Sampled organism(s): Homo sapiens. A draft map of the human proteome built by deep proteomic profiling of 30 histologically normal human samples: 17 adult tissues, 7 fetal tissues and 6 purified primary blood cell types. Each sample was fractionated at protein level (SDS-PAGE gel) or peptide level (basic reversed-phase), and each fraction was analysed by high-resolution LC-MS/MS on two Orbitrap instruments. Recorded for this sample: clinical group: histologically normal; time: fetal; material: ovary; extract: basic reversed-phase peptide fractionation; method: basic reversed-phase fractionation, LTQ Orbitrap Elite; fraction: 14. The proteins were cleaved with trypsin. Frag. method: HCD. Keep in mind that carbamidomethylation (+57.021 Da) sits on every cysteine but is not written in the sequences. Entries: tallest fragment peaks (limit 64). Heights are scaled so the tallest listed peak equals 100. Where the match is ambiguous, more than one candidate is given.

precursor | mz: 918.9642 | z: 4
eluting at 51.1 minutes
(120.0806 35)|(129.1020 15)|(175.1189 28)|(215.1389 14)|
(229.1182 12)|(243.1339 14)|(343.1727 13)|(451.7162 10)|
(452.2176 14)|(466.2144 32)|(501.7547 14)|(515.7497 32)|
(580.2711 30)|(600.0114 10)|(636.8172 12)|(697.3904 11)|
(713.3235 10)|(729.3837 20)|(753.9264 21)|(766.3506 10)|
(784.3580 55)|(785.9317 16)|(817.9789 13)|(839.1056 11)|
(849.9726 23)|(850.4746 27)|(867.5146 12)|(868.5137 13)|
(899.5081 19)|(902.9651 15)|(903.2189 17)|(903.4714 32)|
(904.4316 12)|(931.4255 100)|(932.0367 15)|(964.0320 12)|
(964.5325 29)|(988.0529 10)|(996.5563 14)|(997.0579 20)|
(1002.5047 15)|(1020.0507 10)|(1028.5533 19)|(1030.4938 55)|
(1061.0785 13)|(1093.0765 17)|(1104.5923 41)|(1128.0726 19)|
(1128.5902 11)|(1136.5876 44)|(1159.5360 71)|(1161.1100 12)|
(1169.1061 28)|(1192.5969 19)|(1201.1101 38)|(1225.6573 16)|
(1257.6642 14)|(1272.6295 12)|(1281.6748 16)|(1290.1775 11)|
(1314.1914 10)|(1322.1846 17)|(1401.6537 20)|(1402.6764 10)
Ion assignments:
* 120.08 = immonium F
* 175.12 = y1
* 215.14 = int(EL-CO)
* 229.12 = int(VE)
* 243.13 = int(EL)
* 343.17 = b3
* 451.72 = y7^2
* 466.21 = b9^2
* 515.75 = b10^2
* 580.27 = b11^2
* 600.01 = y15^3
* 636.82 = b12^2
* 697.39 = y12-CH4SO^2
* 713.32 = b7
* 729.38 = y12^2
* 753.93 = y13-CH4SO^2
* 766.35 = b8-H2O
* 784.36 = b8
* 785.93 = y13^2
* 817.98 = y14-CH4SO^2
* 849.97 = y14^2
* 850.47 = y14^2 M+1
* 867.51 = y15-CH4SO^2
* 899.51 = y15^2
* 902.97 = precursor-CH4SO^4
* 903.22 = precursor-CH4SO^4 M+1
* 903.47 = precursor-CH4SO^4 M+2
* 931.43 = b9
* 932.04 = y16-CH4SO^2
* 964.03 = y16^2
* 996.56 = y17-CH4SO^2
* 997.06 = y17-CH4SO^2 M+1
* 1002.50 = a10
* 1020.05 = y17-NH3^2
* 1028.55 = y17^2
* 1030.49 = b10
* 1061.08 = y18-CH4SO^2
* 1093.08 = y18^2
* 1104.59 = y19-CH4SO^2
* 1128.07 = y19-NH3^2
* 1136.59 = y19^2
* 1159.54 = b11
* 1169.11 = y20-CH4SO^2
* 1192.60 = y20-NH3^2
* 1201.11 = y20^2
* 1225.66 = y21-CH4SO^2
* 1257.66 = y21^2
* 1272.63 = b12
* 1290.18 = y22-CH4SO^2
* 1322.18 = y22^2
* 1401.65 = b13
Best candidate: EGRPSGEAFVELESEEEVKLALKKDRETM[+15.9949]GHR
P(correct): 99%
Molecular formula: C155H254N46O55S
Mass error: +1.7 ppm
Explained intensity: 87%
Residues the ladder does not order: E1-R3, P4-E7, A21-D25, R26-H31